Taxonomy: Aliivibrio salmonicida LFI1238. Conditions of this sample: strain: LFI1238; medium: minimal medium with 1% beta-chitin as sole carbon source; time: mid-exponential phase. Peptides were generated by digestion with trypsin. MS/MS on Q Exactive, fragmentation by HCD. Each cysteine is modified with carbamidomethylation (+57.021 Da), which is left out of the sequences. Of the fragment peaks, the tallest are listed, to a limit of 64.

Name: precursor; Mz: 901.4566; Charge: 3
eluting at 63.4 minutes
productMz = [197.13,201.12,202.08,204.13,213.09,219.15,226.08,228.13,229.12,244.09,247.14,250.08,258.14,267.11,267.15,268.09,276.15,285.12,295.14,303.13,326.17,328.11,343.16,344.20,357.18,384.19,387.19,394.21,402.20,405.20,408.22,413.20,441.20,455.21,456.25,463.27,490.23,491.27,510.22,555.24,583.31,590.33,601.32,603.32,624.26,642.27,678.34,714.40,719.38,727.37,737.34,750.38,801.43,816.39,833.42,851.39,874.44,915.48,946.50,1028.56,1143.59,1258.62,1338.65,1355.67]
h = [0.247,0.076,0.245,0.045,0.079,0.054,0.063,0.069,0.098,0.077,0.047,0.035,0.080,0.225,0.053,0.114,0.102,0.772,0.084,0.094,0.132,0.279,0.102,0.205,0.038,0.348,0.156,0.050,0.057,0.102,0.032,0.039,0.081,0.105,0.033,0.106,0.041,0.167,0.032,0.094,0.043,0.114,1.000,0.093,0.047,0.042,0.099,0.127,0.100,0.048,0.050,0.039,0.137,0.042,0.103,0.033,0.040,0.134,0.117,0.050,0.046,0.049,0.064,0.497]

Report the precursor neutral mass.
The neutral mass is 2701.348 Da, from (m/z − 1.00728) × 3.

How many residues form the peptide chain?
24 residues long.

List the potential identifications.
NSTVPVFFVENLPDDLNSLPVEEK
Chance of being right: 99%

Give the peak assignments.
197.13	internal VP
201.12	internal TV
202.08	b2
213.09	internal PD
219.15	internal VF-CO
226.08	internal EN-H2O
228.13	internal NL
229.12	internal VE
244.09	internal EN
247.14	internal VF
258.14	y2-H2O
267.15	internal FF-CO
276.15	y2
285.12	b3-H2O
295.14	internal FF
303.13	b3
326.17	internal LPD
328.11	internal PDD
343.16	internal VEN
344.20	internal PVF
357.18	internal ENL
384.19	b4-H2O
387.19	y3-H2O
394.21	internal VFF
402.20	b4
405.20	y3
441.20	internal LPDD
455.21	internal PVEE
456.25	internal VENL
490.23	internal FVEN
491.27	internal PVFF
555.24	internal PDDLN
583.31	y5-H2O
590.33	internal PVFFV
601.32	y5
642.27	internal PDDLNS
678.34	y12^2
714.40	y6
719.38	internal PVFFVE
727.37	b7-H2O
801.43	y7
874.44	b8-H2O
915.48	y8
1028.56	y9
1143.59	y10
1258.62	y11
1338.65	y12-NH3
1355.67	y12

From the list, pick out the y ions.
y2, y3, y5, y6, y7, y8, y9, y10, y11 and y12.